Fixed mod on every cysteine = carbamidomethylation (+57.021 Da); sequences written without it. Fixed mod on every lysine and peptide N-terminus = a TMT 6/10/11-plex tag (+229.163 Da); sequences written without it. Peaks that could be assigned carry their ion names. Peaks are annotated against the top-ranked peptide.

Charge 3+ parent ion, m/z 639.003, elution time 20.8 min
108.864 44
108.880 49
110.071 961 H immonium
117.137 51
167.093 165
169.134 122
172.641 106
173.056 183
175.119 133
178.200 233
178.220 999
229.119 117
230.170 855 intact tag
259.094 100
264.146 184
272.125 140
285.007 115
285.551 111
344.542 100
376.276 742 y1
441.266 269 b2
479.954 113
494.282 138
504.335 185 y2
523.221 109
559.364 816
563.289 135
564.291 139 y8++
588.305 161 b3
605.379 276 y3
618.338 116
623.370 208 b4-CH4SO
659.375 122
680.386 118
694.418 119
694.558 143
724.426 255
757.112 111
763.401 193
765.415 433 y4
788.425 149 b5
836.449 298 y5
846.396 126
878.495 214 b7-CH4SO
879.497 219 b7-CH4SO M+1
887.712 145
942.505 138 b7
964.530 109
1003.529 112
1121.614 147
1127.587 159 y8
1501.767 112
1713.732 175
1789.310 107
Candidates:
1) PNM[+15.9949]VTPGHACTQK, 99%
Modifications: oxidation on M3
Chemical formula: C75[13C]8H137N21[15N]2O24S2
Calculated monoisotopic mass: 1913.9857 Da
Intensity explained: 46%
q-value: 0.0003
Measured neutral mass: 1913.987 Da
Stretches of unproven order: P1-N2, V4-T5, P6-G7

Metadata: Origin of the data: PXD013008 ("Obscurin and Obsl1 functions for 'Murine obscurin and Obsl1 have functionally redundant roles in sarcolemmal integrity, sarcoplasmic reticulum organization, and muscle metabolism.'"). Taxonomy: Mus musculus. The study asks what unique and redundant roles obscurin and its homolog Obsl1 play in skeletal muscle, using obscurin knockout, muscle-specific Obsl1 knockout and double knockout mice. Tibialis anterior and soleus muscle proteomes were compared between control and knockout genotypes using isobaric labelling with all genotypes multiplexed in one set per muscle. Sample conditions: run type: fraction series; material: soleus muscle. Proteins were cut into peptides with trypsin. Fragmentation was carried out by HCD, with LTQ Orbitrap Elite as the instrument.